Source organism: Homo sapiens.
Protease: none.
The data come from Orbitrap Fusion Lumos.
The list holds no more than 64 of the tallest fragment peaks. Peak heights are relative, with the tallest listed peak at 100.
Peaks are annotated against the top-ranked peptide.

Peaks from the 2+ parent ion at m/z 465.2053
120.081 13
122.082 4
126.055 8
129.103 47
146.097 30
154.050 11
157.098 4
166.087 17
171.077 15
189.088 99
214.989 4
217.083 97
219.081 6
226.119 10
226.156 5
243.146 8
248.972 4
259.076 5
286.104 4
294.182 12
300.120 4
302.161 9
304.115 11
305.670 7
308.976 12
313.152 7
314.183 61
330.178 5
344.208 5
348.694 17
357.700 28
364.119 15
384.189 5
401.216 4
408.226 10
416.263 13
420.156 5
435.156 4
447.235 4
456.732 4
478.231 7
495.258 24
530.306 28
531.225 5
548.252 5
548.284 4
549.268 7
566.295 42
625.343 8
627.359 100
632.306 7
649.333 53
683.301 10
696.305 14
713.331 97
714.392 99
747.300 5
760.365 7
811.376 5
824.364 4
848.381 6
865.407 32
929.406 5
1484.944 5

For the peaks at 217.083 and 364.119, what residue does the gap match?
Gap of 147.036 observed, consistent with residue mass 147.035 for methionine (M) with oxidation.

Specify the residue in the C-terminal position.
Phenylalanine, symbol F.

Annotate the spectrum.
y1 +F (166.09), y2 +K (294.18), y3 +N (408.23), y4 +S (495.26), y5 +A (566.30), y6 +M(ox) (713.33), b2 +SE (217.08), b3 +M(ox) (364.12), b4 +A (435.16), y4-NH3 (478.23), y5-H2O (548.28), y5-NH3 (549.27), y6-CH4SO (649.33), y6-NH3 (696.31), y7-H2O (824.36), b3-CH4SO (300.12), b7-NH3 (747.30), a2 (189.09), p (929.41), int(SNK) (330.18), int(ASNK) (401.22), int(M(ox)ASN) (420.16), imm. F (120.08)

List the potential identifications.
{"SEM(ox)ASNKF": "near certain"}
Likely co-fragmented peptide: SESPNGRIA/2 at m/z 465.74, with b3 (304.12), y4 (416.26), y5 (530.31), y6 (627.36), y7 (714.39)